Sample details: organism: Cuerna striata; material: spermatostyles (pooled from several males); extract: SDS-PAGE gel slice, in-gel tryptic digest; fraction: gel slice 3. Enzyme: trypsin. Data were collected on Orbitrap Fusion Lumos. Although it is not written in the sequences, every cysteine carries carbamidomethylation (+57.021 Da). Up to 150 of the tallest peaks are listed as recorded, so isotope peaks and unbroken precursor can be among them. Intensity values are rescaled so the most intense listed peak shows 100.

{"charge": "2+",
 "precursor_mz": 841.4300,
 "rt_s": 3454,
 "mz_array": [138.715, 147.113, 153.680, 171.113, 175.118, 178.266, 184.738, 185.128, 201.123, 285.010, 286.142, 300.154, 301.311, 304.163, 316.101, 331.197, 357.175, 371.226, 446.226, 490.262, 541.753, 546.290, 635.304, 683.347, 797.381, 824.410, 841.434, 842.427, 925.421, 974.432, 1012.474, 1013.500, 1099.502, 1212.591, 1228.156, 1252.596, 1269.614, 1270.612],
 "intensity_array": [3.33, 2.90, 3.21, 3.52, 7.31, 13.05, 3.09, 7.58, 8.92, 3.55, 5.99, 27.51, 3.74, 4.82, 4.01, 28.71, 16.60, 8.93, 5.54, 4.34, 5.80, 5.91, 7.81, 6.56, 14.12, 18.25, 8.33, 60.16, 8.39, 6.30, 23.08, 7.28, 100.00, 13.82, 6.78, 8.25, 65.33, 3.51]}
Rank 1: IADLGISSQNHEIER
Estimated confidence: 99%
Modified residues: none
Elemental formula: C70H116N22O26
Monoisotopic mass: 1680.8431 Da
Precursor mass error: +1.4 ppm
Share of listed intensity explained: 63%
Bond coverage: 11 of 14
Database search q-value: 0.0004
Observed mass: 1680.845 Da
Ion assignments:
* 171.11 = int. LG
* 175.12 = y1
* 185.13 = b2
* 201.12 = int. IS
* 300.15 = b3
* 304.16 = y2
* 357.18 = int. ADLG
* 371.23 = int. LGIS
* 541.75 = y9-NH3++
* 546.29 = y4
* 635.30 = y11++
* 683.35 = y5
* 797.38 = y6
* 1012.47 = y8
* 1099.50 = y9
* 1212.59 = y10
* 1252.60 = y11-NH3
* 1269.61 = y11
* 1270.61 = y11 isotope